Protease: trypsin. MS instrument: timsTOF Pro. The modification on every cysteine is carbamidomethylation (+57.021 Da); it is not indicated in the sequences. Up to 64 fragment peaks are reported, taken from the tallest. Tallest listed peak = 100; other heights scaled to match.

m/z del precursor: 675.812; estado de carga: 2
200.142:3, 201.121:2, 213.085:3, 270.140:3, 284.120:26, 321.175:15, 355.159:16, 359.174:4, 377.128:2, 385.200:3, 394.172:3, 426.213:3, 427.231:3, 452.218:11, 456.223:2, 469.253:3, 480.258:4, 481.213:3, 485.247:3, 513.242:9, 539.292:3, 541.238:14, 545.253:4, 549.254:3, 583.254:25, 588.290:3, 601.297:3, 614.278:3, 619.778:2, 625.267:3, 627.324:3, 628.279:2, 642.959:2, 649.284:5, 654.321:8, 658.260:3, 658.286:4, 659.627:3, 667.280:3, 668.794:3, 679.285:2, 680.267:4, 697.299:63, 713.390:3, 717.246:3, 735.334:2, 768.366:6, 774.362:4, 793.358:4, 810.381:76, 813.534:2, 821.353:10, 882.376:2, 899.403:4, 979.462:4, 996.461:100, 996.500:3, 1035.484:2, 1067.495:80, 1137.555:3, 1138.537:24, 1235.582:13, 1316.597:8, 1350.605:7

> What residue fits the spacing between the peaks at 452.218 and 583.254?
Spacing 131.036 -> methionine (M), residue mass 131.040.

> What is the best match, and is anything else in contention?
DPAAWLNMMSSK, secure, 99%

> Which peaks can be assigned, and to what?
  213.085 b2
  284.120 b3
  321.175 y3
  355.159 b4
  359.174 internal LNM
  377.128 internal NMM
  426.213 internal PAAW
  452.218 y4
  485.247 internal AWLN
  513.242 a5
  539.292 internal PAAWL
  541.238 b5
  545.253 internal WLNM
  583.254 y5
  654.321 b6
  679.285 y6-H2O
  680.267 y6-NH3
  697.299 y6
  768.366 b7
  793.358 y7-NH3
  810.381 y7
  882.376 b8-NH3
  899.403 b8
  996.461 y8
  1067.495 y9
  1138.537 y10
  1235.582 y11
  1350.605 prec

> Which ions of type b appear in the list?
b2, b3, b4, b5, b6, b7 and b8.